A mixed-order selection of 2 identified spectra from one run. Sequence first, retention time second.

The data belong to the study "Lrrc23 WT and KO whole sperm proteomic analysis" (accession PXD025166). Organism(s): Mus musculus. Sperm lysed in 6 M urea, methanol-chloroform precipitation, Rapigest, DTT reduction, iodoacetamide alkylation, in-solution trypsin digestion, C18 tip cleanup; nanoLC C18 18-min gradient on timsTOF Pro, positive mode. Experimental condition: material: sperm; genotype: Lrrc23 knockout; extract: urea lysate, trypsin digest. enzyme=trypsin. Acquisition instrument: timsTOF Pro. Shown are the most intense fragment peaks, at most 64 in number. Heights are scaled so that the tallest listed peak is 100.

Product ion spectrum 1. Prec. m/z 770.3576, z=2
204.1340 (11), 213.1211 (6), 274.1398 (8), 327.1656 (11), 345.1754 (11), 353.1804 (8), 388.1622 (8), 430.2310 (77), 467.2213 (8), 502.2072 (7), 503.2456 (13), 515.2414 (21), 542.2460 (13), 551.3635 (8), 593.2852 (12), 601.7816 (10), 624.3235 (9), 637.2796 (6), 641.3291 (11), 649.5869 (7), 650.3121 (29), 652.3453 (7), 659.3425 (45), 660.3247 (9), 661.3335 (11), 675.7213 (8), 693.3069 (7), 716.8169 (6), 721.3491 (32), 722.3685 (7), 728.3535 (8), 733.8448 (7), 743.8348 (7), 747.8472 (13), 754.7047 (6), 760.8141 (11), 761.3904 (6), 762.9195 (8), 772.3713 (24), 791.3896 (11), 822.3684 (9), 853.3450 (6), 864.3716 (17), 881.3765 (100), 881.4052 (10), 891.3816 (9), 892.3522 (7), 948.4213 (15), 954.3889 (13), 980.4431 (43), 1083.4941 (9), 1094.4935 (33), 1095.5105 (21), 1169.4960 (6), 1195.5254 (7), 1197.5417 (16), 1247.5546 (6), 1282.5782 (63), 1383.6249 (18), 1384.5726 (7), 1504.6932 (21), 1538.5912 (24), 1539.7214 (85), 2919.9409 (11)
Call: [Carbamidomethyl]-VTSTNVC[Carbamidomethyl]AGYPEGK (prob. 0.85)
Assignments: [(204.1340, "y2+"), (327.1656, "b3-H2O+"), (345.1754, "b3+"), (388.1622, "int(VC[Carbamidomethyl]AG)"), (430.2310, "y4+"), (593.2852, "y5+"), (641.3291, "b6-H2O+"), (650.3121, "y6+"), (659.3425, "b6+"), (721.3491, "y7+"), (864.3716, "y8-NH3+"), (881.3765, "y8+"), (980.4431, "y9+"), (1094.4935, "y10+"), (1195.5254, "y11+"), (1282.5782, "y12+"), (1383.6249, "y13+")]
Retention time: 5.3 min

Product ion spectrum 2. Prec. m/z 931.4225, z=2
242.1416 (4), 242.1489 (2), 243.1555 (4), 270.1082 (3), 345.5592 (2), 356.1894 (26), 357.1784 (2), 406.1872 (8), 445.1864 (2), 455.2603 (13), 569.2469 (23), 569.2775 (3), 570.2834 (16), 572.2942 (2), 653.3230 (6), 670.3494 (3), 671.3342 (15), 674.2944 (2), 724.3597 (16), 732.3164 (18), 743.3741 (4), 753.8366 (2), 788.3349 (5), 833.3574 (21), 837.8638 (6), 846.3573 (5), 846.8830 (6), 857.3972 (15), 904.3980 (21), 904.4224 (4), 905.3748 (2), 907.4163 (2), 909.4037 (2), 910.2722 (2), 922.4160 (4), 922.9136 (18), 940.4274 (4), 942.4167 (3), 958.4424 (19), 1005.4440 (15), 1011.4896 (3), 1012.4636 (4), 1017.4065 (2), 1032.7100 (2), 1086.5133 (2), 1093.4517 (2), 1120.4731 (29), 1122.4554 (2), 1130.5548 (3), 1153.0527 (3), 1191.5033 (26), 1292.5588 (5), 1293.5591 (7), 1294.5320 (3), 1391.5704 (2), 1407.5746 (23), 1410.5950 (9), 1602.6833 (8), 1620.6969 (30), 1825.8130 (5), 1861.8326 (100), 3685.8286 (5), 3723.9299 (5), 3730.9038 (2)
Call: [Carbamidomethyl]-IANVDTADTATYYC[Carbamidomethyl]AR (prob. 0.85)
Assignments: [(242.1489, "b2+"), (356.1894, "b3+"), (406.1872, "y3+"), (455.2603, "b4+"), (569.2469, "y4+"), (570.2834, "b5+"), (653.3230, "b6-H2O+"), (671.3342, "b6+"), (724.3597, "b7-H2O+"), (732.3164, "y5+"), (753.8366, "y13++"), (833.3574, "y6+"), (837.8638, "y15-NH3++"), (846.3573, "y15++"), (857.3972, "b8+"), (904.3980, "y7+"), (922.4160, "precursor-H2O++"), (922.9136, "precursor-NH3++"), (940.4274, "b9-H2O+"), (958.4424, "b9+"), (1005.4440, "y8+"), (1011.4896, "b10-H2O+"), (1012.4636, "b10-NH3+"), (1120.4731, "y9+"), (1191.5033, "y10+"), (1292.5588, "y11+"), (1293.5591, "y11+ isotope"), (1407.5746, "y12+"), (1602.6833, "y14-H2O+"), (1620.6969, "y14+"), (1861.8326, "precursor+")]
Retention time: 8.4 min